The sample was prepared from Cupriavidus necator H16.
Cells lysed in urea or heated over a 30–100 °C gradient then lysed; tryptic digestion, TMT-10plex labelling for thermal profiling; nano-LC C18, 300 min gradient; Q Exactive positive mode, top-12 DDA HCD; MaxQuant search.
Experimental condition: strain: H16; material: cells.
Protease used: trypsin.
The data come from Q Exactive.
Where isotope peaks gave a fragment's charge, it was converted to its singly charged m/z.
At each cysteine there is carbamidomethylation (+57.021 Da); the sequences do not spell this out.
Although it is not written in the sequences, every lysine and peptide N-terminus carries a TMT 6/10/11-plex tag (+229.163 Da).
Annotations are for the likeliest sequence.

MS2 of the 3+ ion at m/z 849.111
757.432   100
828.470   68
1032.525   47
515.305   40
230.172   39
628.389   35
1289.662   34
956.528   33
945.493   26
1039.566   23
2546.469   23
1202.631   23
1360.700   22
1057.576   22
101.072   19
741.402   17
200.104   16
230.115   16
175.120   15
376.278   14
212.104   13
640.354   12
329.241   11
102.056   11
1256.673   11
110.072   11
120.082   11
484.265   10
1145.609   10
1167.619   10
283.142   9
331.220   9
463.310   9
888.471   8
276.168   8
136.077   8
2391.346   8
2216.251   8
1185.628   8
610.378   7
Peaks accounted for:
| m/z | ion |
|---|---|
| 175.12 | y_1+ +R |
| 276.17 | y_2+ +T |
| 484.27 | y_4+ +AH |
| 640.35 | y_6+ +GV |
| 741.40 | y_7+ +T |
| 888.47 | y_8+ +F |
| 945.49 | y_9+ +G |
| 1032.53 | y_10+ +S |
| 1145.61 | y_11+ +L |
| 1202.63 | y_12+ +G |
| 1289.66 | y_13+ +S |
| 1360.70 | y_14+ +A |
| 329.24 | b_1+ +V |
| 515.31 | b_3+ +AD |
| 628.39 | b_4+ +L |
| 757.43 | b_5+ +E |
| 828.47 | b_6+ +A |
| 956.53 | b_7+ +Q |
| 1057.58 | b_8+ +T |
| 1185.63 | b_9+ +Q |
| 1256.67 | b_10+ +A |
| 610.38 | b_4-H2O+ |
| 1039.57 | b_8-H2O+ |
| 1167.62 | b_9-H2O+ |
| 200.10 | int(AQ) |
| 212.10 | int(QT-H2O) |
| 230.12 | int(QT) |
| 101.07 | immonium Q |
| 102.06 | immonium E |
| 110.07 | immonium H |
| 120.08 | immonium F |
| 230.17 | whole tag |
First choice: VADLEAQTQASGLSGFTGVAHTR (0.99)
Modified residues: only the fixed ones; Molecular formula: C106[13C]4H178N31[15N]O37; Theoretical neutral mass: 2544.3135 Da; Species: Cupriavidus necator; Observed mass: 2544.311 Da